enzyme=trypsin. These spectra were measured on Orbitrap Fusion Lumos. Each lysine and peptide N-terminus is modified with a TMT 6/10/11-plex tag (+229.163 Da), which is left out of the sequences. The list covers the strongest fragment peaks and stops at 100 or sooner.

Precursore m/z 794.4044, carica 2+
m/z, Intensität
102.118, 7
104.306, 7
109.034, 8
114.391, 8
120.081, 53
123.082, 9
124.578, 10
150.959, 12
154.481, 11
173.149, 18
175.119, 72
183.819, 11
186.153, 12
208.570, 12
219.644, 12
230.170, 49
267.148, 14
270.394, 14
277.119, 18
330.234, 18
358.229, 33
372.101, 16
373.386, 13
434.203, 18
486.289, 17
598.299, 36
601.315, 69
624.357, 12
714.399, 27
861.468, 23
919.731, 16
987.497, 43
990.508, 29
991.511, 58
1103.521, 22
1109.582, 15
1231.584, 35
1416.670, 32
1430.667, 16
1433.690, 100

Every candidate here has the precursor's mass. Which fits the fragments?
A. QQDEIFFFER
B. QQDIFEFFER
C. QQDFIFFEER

B - QQDIFEFFER.

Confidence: 99%
Annotated peaks:
175.119: y(1)
598.299: y(4)
987.497: y(7)
358.229: b(1)
486.289: b(2)
601.315: b(3)
714.399: b(4)
861.468: b(5)
990.508: b(6)
434.203: y(3)-NH3
330.234: a(1)
277.119: int FE
120.081: imm. F
230.170: cleaved tag